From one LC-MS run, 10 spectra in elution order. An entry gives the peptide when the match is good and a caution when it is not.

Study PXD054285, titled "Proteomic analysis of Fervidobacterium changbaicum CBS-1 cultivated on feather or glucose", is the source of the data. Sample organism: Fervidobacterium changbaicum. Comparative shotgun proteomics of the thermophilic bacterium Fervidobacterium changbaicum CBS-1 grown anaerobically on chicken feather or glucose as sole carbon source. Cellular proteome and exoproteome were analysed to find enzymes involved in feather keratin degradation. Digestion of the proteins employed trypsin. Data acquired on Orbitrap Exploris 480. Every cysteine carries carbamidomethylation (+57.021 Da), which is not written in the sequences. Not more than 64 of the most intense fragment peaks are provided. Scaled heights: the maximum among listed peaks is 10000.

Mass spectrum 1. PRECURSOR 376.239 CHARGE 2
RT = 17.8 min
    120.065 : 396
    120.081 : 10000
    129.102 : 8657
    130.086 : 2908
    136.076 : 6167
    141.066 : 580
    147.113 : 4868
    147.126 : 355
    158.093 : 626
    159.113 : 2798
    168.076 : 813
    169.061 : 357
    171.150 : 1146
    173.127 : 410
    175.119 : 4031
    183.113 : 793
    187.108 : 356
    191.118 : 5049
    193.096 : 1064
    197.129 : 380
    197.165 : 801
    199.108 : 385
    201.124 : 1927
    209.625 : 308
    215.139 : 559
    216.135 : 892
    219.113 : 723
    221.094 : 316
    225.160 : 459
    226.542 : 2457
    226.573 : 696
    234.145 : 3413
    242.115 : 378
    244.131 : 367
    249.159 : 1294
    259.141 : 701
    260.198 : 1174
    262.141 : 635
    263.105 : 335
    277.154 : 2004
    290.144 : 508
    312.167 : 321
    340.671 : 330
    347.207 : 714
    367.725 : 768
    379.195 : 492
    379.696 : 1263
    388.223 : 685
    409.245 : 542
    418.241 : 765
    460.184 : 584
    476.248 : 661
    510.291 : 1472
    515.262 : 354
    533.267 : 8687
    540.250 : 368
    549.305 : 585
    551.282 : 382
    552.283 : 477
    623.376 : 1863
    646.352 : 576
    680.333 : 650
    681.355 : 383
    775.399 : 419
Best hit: no peptide assigned

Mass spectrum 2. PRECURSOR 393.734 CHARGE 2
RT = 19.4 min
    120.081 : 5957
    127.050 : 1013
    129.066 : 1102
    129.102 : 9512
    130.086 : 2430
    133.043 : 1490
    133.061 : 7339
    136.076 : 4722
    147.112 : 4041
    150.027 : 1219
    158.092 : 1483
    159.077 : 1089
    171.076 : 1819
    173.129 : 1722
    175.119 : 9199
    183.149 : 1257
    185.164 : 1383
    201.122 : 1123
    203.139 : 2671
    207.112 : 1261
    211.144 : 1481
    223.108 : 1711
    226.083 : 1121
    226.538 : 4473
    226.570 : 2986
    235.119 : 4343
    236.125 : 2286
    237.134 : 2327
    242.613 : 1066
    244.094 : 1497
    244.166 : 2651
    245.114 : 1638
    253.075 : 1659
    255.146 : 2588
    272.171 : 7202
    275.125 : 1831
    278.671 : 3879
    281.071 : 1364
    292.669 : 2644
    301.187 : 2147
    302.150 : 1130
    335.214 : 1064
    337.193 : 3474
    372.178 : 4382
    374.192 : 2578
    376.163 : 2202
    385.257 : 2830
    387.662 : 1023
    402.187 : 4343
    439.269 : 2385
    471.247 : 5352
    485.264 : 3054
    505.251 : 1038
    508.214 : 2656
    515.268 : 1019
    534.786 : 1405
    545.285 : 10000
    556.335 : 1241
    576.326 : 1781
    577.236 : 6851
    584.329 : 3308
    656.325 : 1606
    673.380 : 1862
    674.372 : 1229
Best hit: no reliable match

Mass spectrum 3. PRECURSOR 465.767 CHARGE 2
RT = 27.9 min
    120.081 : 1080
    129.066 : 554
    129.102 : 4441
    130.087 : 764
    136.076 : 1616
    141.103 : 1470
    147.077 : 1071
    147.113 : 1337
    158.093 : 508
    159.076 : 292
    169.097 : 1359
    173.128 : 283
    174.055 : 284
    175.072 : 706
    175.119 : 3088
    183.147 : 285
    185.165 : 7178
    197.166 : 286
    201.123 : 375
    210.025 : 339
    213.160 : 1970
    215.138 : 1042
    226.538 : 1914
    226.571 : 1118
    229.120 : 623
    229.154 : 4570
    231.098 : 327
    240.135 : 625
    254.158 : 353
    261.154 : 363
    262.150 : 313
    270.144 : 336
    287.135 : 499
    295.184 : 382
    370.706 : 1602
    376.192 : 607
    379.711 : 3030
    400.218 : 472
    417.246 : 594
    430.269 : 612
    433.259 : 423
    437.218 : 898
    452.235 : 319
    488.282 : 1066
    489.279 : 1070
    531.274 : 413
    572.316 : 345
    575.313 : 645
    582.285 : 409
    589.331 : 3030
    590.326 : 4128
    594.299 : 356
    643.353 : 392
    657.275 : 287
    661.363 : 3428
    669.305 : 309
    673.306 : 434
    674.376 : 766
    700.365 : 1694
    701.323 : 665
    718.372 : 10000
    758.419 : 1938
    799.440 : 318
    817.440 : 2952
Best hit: IVETAIER
Conf.: 98%
Close rivals: none found
Molecular formula: C40H71N11O14; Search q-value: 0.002
Labelled peaks: y1-NH3 158.093; y1 175.119; a2 185.165; b2 213.160; y2-NH3 287.135; y3-NH3 400.218; y3 417.246; y4 488.282; y5 589.331; y6-H2O 700.365; y6 718.372; y7 817.440

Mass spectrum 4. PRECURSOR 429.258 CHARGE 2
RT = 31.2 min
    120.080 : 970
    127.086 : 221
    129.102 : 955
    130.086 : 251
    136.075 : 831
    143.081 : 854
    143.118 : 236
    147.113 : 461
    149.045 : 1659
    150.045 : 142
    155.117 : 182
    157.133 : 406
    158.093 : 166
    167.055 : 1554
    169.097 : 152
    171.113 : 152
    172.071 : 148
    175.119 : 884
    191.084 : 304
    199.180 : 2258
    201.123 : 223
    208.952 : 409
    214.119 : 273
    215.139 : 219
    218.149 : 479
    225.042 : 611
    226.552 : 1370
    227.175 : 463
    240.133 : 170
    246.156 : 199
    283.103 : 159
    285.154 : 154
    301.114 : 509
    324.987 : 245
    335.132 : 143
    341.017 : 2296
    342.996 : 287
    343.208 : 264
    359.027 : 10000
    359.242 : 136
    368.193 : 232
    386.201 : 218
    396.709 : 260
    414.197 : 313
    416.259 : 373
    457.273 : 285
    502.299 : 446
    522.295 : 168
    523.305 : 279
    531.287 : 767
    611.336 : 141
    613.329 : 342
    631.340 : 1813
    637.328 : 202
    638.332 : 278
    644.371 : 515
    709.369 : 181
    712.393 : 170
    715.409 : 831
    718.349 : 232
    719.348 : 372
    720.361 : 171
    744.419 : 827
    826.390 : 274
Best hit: LLEGNIAK
Conf.: 85%
Close rivals: none found
Molecular formula: C38H68N10O12; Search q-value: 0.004
Labelled peaks: y1-H2O 129.102; y1-NH3 130.086; y1 147.113; a2 199.180; y2-NH3 201.123; y2 218.149; b2 227.175; y5 502.299; y6-H2O 613.329; y6 631.340; y7 744.419
Probably mixed in: AAAIDQLR [z=2] - b2 143.081; y1 175.119; b3 214.119; y3 416.259; y4 531.287; y5 644.371; y6 715.409

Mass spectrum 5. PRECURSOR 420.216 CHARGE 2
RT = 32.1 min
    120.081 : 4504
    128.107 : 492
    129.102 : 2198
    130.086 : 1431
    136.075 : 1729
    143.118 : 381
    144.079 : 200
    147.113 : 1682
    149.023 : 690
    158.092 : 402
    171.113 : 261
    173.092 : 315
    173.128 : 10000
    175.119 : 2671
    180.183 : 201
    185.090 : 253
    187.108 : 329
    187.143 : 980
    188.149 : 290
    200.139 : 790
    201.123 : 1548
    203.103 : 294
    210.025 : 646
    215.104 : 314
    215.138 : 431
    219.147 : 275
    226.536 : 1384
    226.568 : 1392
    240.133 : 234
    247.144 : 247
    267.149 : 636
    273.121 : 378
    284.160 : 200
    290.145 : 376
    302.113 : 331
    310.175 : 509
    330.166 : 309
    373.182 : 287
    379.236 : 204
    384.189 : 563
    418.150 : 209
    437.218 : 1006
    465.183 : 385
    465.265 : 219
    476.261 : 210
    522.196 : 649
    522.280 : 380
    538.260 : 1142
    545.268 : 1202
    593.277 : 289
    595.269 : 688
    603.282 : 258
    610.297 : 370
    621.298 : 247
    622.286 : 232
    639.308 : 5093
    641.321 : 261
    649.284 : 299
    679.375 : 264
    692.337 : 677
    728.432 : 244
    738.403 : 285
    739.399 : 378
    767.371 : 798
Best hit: SITTFDR
Conf.: 90%
Close rivals: none found
Molecular formula: C36H58N10O13; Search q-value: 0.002
Labelled peaks: imm(F) 120.081; y1-NH3 158.092; a2 173.128; y1 175.119; internal TT-H2O 185.090; internal IT-CO 187.143; internal IT-CO M+1 188.149; b2 201.123; internal TT 203.103; internal IT 215.138; y2-NH3 273.121; b3-H2O 284.160; y2 290.145; y3 437.218; y4 538.260; y5-H2O 621.298; y5-NH3 622.286; y5 639.308

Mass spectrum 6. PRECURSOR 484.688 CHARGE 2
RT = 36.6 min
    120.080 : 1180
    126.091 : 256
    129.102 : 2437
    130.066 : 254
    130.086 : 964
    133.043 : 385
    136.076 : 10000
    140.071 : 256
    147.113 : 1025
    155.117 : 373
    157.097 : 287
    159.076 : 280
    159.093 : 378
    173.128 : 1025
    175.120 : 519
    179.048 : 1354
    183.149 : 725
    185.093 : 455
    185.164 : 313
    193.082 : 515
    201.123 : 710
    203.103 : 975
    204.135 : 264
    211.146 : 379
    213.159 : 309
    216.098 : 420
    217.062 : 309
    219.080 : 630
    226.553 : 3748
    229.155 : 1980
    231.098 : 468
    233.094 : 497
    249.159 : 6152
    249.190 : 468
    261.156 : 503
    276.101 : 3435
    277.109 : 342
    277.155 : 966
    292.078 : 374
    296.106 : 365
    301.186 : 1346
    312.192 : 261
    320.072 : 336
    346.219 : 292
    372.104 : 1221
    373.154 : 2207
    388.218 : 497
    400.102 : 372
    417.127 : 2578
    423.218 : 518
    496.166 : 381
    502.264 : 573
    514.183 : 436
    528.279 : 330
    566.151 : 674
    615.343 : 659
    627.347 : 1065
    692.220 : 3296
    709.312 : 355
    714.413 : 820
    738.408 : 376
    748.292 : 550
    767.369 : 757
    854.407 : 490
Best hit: unassigned

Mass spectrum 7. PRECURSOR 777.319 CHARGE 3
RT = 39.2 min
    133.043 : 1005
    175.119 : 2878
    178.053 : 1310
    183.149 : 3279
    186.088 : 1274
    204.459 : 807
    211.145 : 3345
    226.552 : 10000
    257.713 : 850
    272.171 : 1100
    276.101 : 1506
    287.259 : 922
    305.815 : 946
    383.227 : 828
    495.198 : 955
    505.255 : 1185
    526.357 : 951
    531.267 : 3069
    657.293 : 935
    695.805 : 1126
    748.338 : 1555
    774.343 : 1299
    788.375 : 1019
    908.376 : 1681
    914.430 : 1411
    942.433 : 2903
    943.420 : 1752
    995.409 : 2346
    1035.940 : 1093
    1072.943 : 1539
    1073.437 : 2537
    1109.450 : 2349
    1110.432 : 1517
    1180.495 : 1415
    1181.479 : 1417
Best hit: not identified

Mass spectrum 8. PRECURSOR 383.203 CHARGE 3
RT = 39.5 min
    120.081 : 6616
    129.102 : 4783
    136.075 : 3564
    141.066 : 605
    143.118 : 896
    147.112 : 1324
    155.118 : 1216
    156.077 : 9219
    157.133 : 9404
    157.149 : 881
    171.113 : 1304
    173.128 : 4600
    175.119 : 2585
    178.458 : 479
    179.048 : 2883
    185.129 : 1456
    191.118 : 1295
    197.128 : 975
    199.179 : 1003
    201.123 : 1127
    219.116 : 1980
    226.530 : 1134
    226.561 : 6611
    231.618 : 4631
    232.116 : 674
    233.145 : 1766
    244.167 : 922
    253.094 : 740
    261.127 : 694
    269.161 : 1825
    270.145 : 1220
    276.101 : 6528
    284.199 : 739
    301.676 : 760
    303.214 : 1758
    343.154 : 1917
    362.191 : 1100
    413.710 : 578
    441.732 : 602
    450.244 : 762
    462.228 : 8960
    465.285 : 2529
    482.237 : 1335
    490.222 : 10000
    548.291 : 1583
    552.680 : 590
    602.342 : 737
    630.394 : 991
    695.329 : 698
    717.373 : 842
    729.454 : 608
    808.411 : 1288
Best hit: unassigned

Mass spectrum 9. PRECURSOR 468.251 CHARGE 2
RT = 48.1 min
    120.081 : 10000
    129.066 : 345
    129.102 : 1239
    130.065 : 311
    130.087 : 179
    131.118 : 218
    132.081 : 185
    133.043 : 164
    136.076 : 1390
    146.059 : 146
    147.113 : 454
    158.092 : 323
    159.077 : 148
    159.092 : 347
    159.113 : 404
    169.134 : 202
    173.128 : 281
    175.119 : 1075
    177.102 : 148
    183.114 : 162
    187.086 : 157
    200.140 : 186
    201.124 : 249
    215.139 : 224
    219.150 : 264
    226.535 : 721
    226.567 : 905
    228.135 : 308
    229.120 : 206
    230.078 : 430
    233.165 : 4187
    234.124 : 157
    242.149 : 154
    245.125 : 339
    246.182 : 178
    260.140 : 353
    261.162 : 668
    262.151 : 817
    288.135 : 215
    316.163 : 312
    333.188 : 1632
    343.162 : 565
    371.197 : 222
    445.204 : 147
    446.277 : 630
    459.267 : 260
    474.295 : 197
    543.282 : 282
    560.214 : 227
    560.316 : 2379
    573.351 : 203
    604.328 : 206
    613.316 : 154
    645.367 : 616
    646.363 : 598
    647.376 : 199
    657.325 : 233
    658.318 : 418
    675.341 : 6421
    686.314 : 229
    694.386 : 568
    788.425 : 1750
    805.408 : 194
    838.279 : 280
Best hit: FLDNIASR
Conf.: 99%
Close rivals: none found
Molecular formula: C41H66N12O13; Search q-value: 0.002
Labelled peaks: imm(F) 120.081; y1-NH3 158.092; internal AS 159.077; y1 175.119; internal NI-CO 200.140; internal LD-CO 201.124; internal NI 228.135; internal LD 229.120; internal DN 230.078; a2 233.165; y2-NH3 245.125; b2 261.162; y2 262.151; y3-NH3 316.163; y3 333.188; internal LDN 343.162; y5 560.316; b6-NH3 657.325; y6-NH3 658.318; y6 675.341; y7 788.425

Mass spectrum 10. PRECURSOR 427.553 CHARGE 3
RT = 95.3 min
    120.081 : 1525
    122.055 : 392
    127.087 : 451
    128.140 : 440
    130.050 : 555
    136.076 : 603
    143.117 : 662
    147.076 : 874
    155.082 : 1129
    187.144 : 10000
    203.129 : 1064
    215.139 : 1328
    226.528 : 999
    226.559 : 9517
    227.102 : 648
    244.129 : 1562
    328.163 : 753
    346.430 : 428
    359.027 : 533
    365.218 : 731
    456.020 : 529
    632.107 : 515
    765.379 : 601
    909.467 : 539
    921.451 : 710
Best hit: not identified